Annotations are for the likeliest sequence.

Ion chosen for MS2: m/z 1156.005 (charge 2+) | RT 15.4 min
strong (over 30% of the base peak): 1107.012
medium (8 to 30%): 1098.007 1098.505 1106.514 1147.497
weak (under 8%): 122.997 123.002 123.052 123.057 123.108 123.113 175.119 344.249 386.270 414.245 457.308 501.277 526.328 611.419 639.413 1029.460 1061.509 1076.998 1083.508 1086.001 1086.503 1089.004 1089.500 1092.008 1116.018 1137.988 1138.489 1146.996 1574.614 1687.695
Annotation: 175.12 y1, 414.25 y4, 501.28 y5, 1574.61 y16, 1687.70 y17, 386.27 b1, 457.31 b2, 526.33 b3-H3PO4, 639.41 b4-H3PO4, 1107.01 p-H3PO4²⁺, 1147.00 p-H2O²⁺, 1147.50 p-NH3²⁺
Best match: (+229.16)-RAS(+79.97)IGSSSSSSSC(+57.02)C(+57.02)SSPAAR - 0.90
Mods: a TMT 6/10/11-plex tag on the N-terminus, phosphorylation on S3, carbamidomethylation on C13 and carbamidomethylation on C14; Elemental formula: C82[13C]4H149N29[15N]O38PS2; Calculated monoisotopic mass: 2309.9933 Da; Explained intensity: 58%; Protein match: Cordon-bleu protein-like 1b (cobll1b, A0A8M6Z2T6); Location: 877-896; Species: Danio rerio; Stretches of unproven order: G5-S15, P17-A19

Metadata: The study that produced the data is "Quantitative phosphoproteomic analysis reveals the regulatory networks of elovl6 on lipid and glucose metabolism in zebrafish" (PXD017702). Taxonomy: Danio rerio. Experimental condition: material: liver; extract: IMAC phosphopeptide enrichment; tmt mix: wild type and elovl6 knockout livers. The protease used was trypsin. Instrument used: Q Exactive Plus. Fragmentation used: HCD.